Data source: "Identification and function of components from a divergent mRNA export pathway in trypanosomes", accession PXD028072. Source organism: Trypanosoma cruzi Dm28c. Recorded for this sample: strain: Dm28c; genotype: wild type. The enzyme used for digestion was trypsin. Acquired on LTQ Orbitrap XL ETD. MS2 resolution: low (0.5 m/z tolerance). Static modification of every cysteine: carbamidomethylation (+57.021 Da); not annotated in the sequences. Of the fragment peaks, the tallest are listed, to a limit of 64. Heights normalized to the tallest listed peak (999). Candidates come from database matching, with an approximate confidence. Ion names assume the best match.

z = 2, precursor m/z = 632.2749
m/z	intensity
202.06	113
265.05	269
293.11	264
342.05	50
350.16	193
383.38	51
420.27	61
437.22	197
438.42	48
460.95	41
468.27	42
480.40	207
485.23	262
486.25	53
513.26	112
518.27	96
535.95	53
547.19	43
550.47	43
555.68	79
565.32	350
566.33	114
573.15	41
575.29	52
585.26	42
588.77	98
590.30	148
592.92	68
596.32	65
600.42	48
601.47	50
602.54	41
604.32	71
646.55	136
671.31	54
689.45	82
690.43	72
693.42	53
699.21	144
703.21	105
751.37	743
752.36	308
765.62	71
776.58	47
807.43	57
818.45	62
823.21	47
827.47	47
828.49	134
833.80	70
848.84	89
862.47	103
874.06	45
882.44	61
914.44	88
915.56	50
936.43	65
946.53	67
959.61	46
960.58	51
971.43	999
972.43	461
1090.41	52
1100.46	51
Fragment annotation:
437.22,y3 +FDR
565.32,y4 +Q
751.37,y5 +W
914.44,y6 +Y
971.43,y7 +G
1100.46,y8 +E
293.11,b2 +YE
350.16,b3 +G
513.26,b4 +Y
699.21,b5 +W
827.47,b6 +Q
420.27,y3-NH3
547.19,y4-H2O
265.05,a2
485.23,a4
671.31,a5
566.33,y4 isotope
752.36,y5 isotope
915.56,y6 isotope
972.43,y7 isotope
Best hit: YEGYWQFDR
ID confidence: 99%
Mods: none
Calculated mass: 1262.5356 Da
Precursor mass error: -0.3 ppm
Matched intensity: 61%
Bonds covered: 6 of 8
Protein match: MORN repeat-containing protein 1 (TCDM_02092, V5BX28)
Protein positions: 112-120
Protein's organism: Trypanosoma cruzi
Observed mass: 1262.535 Da